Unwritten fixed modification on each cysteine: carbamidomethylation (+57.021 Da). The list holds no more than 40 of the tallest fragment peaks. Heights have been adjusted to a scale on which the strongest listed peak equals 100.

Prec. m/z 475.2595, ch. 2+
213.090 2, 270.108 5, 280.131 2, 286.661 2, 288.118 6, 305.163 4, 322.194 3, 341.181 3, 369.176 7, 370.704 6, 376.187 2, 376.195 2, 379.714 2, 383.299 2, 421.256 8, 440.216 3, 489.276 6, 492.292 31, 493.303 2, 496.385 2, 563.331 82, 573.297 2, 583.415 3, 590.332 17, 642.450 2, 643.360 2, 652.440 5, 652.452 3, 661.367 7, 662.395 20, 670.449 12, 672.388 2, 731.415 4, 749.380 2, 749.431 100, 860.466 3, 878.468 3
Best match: AESVAAVFR [99%]
Calculated mass: 948.5029 Da
Bond coverage: 6 of 8
Order not fixed by the main ion series: V7-R9
Fragment matches:
749.431	y7+
563.331	y5+
492.292	y4+
662.395	y6+
421.256	y3+
369.176	b4-H2O+
288.118	b3+
270.108	b3-H2O+
305.163	y2-NH3+
731.415	y7-H2O+
860.466	y8-H2O+
878.468	y8+
440.216	b5-H2O+

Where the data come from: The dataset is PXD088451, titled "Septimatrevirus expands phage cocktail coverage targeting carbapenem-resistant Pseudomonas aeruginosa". The peptides result from digestion with trypsin. Spectra were acquired on timsTOF HT.